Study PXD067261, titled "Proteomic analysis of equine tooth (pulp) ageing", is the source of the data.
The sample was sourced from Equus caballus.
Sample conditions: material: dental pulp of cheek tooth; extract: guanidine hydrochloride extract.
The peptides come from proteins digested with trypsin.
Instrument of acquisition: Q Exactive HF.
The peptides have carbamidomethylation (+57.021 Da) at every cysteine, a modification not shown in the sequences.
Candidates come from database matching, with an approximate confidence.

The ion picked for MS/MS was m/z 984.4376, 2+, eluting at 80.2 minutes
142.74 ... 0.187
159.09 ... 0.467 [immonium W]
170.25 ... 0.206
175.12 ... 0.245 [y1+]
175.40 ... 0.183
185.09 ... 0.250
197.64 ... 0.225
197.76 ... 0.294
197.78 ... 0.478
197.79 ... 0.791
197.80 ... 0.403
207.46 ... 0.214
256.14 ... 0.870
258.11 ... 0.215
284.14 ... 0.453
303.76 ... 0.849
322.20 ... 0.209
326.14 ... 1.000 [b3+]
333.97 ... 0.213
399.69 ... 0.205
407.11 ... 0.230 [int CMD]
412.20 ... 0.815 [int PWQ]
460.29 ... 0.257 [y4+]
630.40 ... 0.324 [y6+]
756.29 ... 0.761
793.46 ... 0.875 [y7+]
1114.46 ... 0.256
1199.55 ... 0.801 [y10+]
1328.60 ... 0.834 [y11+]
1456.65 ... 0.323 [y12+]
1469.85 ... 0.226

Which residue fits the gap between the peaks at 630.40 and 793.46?
A residue mass of 163.06, that of tyrosine (Y), matches the observed gap of 163.06.

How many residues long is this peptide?
Length: 16 residues.

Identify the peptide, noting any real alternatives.
1. (ac)-ADPWQECMDYAVTLAR - high

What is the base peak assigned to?
The peak at m/z 326.14 is assigned to b3+, which represents the first 3 residues (ADP), charge 1+.